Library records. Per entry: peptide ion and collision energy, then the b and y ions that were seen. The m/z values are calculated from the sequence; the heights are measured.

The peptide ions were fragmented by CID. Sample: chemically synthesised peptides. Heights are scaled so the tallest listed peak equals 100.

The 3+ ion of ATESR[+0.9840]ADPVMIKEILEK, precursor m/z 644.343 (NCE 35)
302.135:3 "b3"; 389.167:7 "b4"; 436.776:2 "y7++"; 502.324:6 "y4"; 530.242:3 "b10++"; 546.252:14 "b5"
551.831:2 "y9++"; 586.784:23 "b11++"; 600.357:73 "y10++"; 617.289:4 "b6"; 631.366:7 "y5"; 657.870:40 "y11++"
693.389:100 "y12++"; 715.353:4 "b13++"; 732.316:8 "b7"; 759.461:2 "y6"; 771.895:25 "b14++"; 815.448:48 "y14++"
828.437:1 "b15++"; 872.545:3 "y7"; 879.969:62 "y15++"; 892.959:1 "b16++"; 928.437:1 "b9"; 930.493:1 "y16++"
1003.586:2 "y8"; 1199.707:2 "y10"

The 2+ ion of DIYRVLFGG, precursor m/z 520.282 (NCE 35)
229.118:9 "b2"; 280.129:57 "y3"; 380.721:2 "b6++"; 392.182:4 "b3"; 393.213:6 "y4"; 406.227:4 "y7++"
454.255:53 "b7++"; 462.769:6 "y8++"; 482.766:43 "b8++"; 492.282:43 "y5"; 548.283:8 "b4"; 647.351:8 "b5"
648.383:9 "y6"; 760.435:100 "b6"; 811.446:38 "y7"; 907.504:45 "b7"

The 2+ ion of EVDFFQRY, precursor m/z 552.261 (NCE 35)
182.081:10 "y1"; 229.118:7 "b2"; 338.182:53 "y2"; 344.145:3 "b3"; 380.692:9 "y5++"; 438.206:16 "y6++"
461.725:21 "b7++"; 466.241:71 "y3"; 487.740:2 "y7++"; 491.214:5 "b4"; 613.309:100 "y4"; 638.282:5 "b5"
760.378:19 "y5"; 766.341:4 "b6"; 875.405:33 "y6"; 922.442:11 "b7"

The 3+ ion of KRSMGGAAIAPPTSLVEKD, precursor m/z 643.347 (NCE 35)
262.140:2 "y2"; 302.171:1 "y5++"; 344.682:2 "b7++"; 380.200:12 "b8++"; 391.182:2 "y3"; 436.742:21 "b9++"
444.737:3 "y8++"; 472.261:84 "b10++"; 490.251:2 "y4"; 493.264:100 "y9++"; 503.276:2 "b4"; 520.787:10 "b11++"
528.782:11 "y10++"; 560.297:1 "b5"; 585.324:3 "y11++"; 617.319:2 "b6"; 619.837:1 "b13++"; 663.353:1 "b14++"
688.356:4 "b7"; 690.367:1 "y6"; 719.895:2 "b15++"; 759.393:11 "b8"; 769.430:9 "b16++"; 833.951:15 "b17++"
872.477:13 "b9"; 888.467:13 "y8"; 897.998:2 "b18++"; 900.470:2 "y18++"; 943.514:33 "b10"; 985.520:85 "y9"
1056.557:16 "y10"; 1169.641:2 "y11"

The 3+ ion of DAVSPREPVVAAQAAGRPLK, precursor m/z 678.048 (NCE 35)
285.690:1 "y5++"; 286.140:9 "b3"; 321.208:3 "y6++"; 356.727:4 "y7++"; 357.250:10 "y3"; 373.172:5 "b4"
420.756:5 "y8++"; 456.275:15 "y9++"; 470.225:1 "b5"; 476.248:13 "b9++"; 491.793:10 "y10++"; 513.351:12 "y4"
525.783:28 "b10++"; 541.327:8 "y11++"; 561.301:50 "b11++"; 570.372:58 "y5"; 590.862:3 "y12++"; 596.820:29 "b12++"
626.326:3 "b6"; 641.409:100 "y6"; 660.849:11 "b13++"; 696.367:26 "b14++"; 712.446:97 "y7"; 731.886:2 "b15++"
755.368:5 "b7"; 781.960:3 "y15++"; 830.486:10 "y16++"; 838.447:55 "b17++"; 840.505:51 "y8"; 852.421:35 "b8"
874.002:30 "y17++"; 886.974:2 "b18++"; 911.542:25 "y9"; 923.536:8 "y18++"; 943.516:53 "b19++"; 951.489:42 "b9"
982.579:13 "y10"; 1050.558:35 "b10"; 1081.648:4 "y11"; 1121.595:20 "b11"; 1192.632:26 "b12"; 1320.691:4 "b13"

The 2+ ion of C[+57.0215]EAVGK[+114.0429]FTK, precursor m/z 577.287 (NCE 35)
248.160:3 "y2"; 290.081:26 "b2"; 361.118:56 "b3"; 395.229:12 "y3"; 397.232:3 "y6++"; 460.186:25 "b4"
497.272:3 "y8++"; 504.234:4 "b8++"; 517.208:2 "b5"; 637.367:8 "y4"; 694.388:100 "y5"; 759.345:10 "b6"
793.457:36 "y6"; 864.494:54 "y7"; 906.414:5 "b7"; 1007.461:8 "b8"

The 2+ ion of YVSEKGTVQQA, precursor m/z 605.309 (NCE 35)
218.114:11 "y2"; 263.139:26 "b2"; 346.172:15 "y3"; 350.171:3 "b3"; 445.241:7 "y4"; 474.243:10 "y9++"
479.214:8 "b4"; 496.756:9 "b9++"; 523.777:2 "y10++"; 546.288:7 "y5"; 560.785:76 "b10++"; 664.330:3 "b6"
731.405:9 "y7"; 765.378:12 "b7"; 860.447:7 "y8"; 864.446:44 "b8"; 947.479:100 "y9"; 992.505:50 "b9"

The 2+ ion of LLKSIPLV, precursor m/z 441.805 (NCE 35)
227.175:27 "b2"; 231.170:7 "y2"; 326.723:35 "b6++"; 328.223:100 "y3"; 328.721:23 "y6++"; 355.270:4 "b3"
383.265:77 "b7++"; 528.339:4 "y5"; 555.386:77 "b5"; 652.439:13 "b6"; 656.434:80 "y6"; 765.523:97 "b7"
769.518:6 "y7"

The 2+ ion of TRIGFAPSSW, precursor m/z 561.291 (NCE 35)
205.097:12 "y1"; 258.156:7 "b2"; 292.129:13 "y2"; 371.240:3 "b3"; 372.214:3 "b7++"; 379.161:1 "y3"
428.262:3 "b4"; 459.246:6 "b9++"; 476.214:81 "y4"; 510.767:1 "y9++"; 547.251:25 "y5"; 575.330:28 "b5"
646.367:100 "b6"; 694.320:2 "y6"; 743.420:3 "b7"; 751.341:2 "y7"; 830.452:16 "b8"; 864.425:11 "y8"
917.484:34 "b9"

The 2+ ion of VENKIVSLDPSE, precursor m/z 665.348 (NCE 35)
229.118:1 "b2"; 235.092:5 "y2"; 332.145:34 "y3"; 447.172:77 "y4"; 471.256:4 "b4"; 499.779:2 "b9++"
548.306:2 "b10++"; 551.293:2 "y10++"; 560.256:5 "y5"; 584.340:9 "b5"; 591.822:6 "b11++"; 615.814:4 "y11++"
647.288:66 "y6"; 683.409:63 "b6"; 746.357:11 "y7"; 770.441:8 "b7"; 859.441:4 "y8"; 883.525:100 "b8"
987.536:2 "y9"; 998.552:41 "b9"; 1101.579:5 "y10"

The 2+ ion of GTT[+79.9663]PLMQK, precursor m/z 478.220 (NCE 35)
147.113:8 "y1"; 159.076:7 "b2"; 260.152:2 "y4++"; 275.171:10 "y2"; 308.678:1 "y5++"; 340.090:40 "b3"
399.185:9 "y6++"; 406.212:20 "y3"; 437.143:6 "b4"; 449.709:64 "y7++"; 519.296:4 "y4"; 550.227:5 "b5"
616.349:100 "y5"; 681.268:8 "b6"; 797.363:21 "y6"; 809.326:13 "b7"

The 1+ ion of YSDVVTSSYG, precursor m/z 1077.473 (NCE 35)
465.198:4 "b4"; 514.214:9 "y5"; 564.266:14 "b5"; 613.283:8 "y6"; 665.314:14 "b6"; 712.351:3 "y7"
752.346:17 "b7"; 827.378:1 "y8"; 839.378:32 "b8"; 1002.441:100 "b9"